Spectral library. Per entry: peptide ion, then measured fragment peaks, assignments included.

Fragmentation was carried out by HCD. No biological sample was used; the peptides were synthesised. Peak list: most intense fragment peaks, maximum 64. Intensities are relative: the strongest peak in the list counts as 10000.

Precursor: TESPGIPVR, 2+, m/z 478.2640
120.081		273
129.102		157
136.076		181
139.086		118
140.071		679
141.065		129
155.082		639 int(PG)
157.097		660 int(SP-CO)
159.076		209
167.082		168 int(SP-H2O)
168.066		780
169.061		121
170.045		210
175.119		941 y1
185.092		1105 int(SP)
186.091		189
187.071		160
197.129		131 int(PV)
199.072		216 int(ES-H2O)
199.180		414
203.103		6523 a2
213.088		204 b2-H2O
217.081		233 int(ES)
224.103		703 int(SPG-H2O)
231.097		6865 b2
240.170		330
242.113		803 int(SPG)
256.093		115
262.150		133
268.165		525 int(PGI)
274.188		162 y2
282.108		127
300.119		394 b3-H2O
311.208		146
318.130		1495 b3
319.703		5522 y6++
324.695		116
327.202		684
337.187		233
354.213		2101 y3-NH3
355.198		435 int(SPGI)
363.219		907 y7++
371.240		5845 y3
400.230		131
438.733		138
460.249		113
468.739		159
469.252		305
484.325		1170 y4
541.346		3633 y5
565.295		145
566.287		124
621.376		254 y6-NH3
638.398		10000 y6
679.353		216
695.429		208
706.339		115
707.423		432 y7-H2O
708.412		280
725.430		9956 y7
728.407		537
770.406		147
836.463		162 y8-H2O
854.477		398 y8
Certainty: 99%

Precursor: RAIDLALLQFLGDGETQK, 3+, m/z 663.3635
120.081		2189 Imm-F
129.101		404 y1-H2O
147.112		686 y1
169.133		529
173.128		365
197.127		575
201.123		475
242.149		1416 int(LQ)
244.164		657
251.113		1215
355.233		417 int(LLQ)
376.218		644 y3
377.234		1767 b7++
383.193		744
424.210		558 y8++
433.776		3853 b8++
497.742		884 y9++
497.811		2588 b9++
514.797		503
552.769		478 y10-H2O++
557.347		575
558.304		489
561.773		827 y10++
562.278		1490 y5
569.340		404 b5
571.339		6297 b10++
580.026		385
587.315		373
618.319		562 y11++
627.879		909 b11++
640.377		2024 b6
644.675		434
648.026		381
648.355		622
651.020		412
651.338		415
654.361		577
654.850		500
656.396		539 b12++
656.687		648
657.014		1303
657.361		2721 prec-H2O+++
657.704		1955
677.305		1518 y6
734.329		10000 y7
753.460		6692 b7
786.905		474
787.409		533
801.444		493
836.953		940
837.455		1086
847.413		3903 y8
858.488		409
866.547		2602 b8
869.537		3093
880.469		473
941.590		413
942.592		740
994.478		1983 y9
994.621		2070
1105.524		638 y10-NH3
1122.541		1526 y10
1128.643		769
1141.673		1716 b10
Certainty: 99%

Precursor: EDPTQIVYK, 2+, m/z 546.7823
110.071		689
129.102		156 y1-H2O
130.086		158 y1-NH3
147.113		652 y1
171.113		226 int(PT-CO)
181.061		238
199.072		514
199.107		230 int(PT)
217.082		525 a2
227.066		903 b2-H2O
239.114		315
245.077		780 b2
249.098		214
267.109		1180
309.156		209 int(PTQ-H2O)
310.176		1228 y2
324.119		149 b3-H2O
327.166		333 int(PTQ)
348.166		222
366.177		321
407.157		223
409.245		952 y3
415.742		455 y7-H2O++
416.236		724 y7-NH3++
424.182		150
424.747		10000 y7++
425.172		256
440.250		190 int(PTQI)
442.193		156 int(DPTQ)
465.246		178
482.261		234 y8++
520.260		226
522.329		1085 y4
528.772		543
529.286		407
535.215		410
537.779		128 prec-H2O++
538.303		325
538.795		166
539.318		267 int(PTQIV)
553.225		455 b5-H2O
629.374		295
633.362		168 y5-NH3
650.387		774 y5
666.309		502 b6-H2O
702.381		142 int(PTQIVY)
728.442		665
751.436		802 y6
761.419		263
765.378		173 b7-H2O
827.510		1830
830.477		102 y7-H2O
848.488		2272 y7
956.552		1083
Certainty: 99%

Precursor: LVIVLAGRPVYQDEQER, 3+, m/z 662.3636
120.080		231
129.102		241
143.117		236
171.149		278
185.164		2961 a2
199.143		243
199.180		220
201.122		446
213.159		3901 b2
227.175		283
312.229		220 int(VIV)
326.243		2050 b3
375.702		318
397.317		219 a4
425.311		1226 b4
439.327		288
496.348		410
510.367		267
538.397		433 b5
553.285		183
561.265		254 y4
582.269		192 y9++
586.653		236
591.645		553 y15+++
599.986		259
600.325		348
605.623		309
609.431		371 b6
626.318		179
644.347		248
650.643		177
652.835		263
653.344		296
655.671		209
655.984		513
656.325		706
660.323		330 y10++
688.829		4788 y11++
708.385		180
708.878		189
724.348		6646 y12++
727.863		198
750.399		846
764.922		300
772.382		216 y13-NH3++
780.890		10000 y13++
793.939		247
804.855		194
827.919		373
828.935		185
829.459		199
830.425		6719 y14++
861.397		267
877.926		361
878.432		481
879.458		236
886.966		7808 y15++
893.477		636
893.974		876
907.476		201
907.955		372
908.444		263
936.503		359 y16++
1163.531		219 y9
Certainty: 99%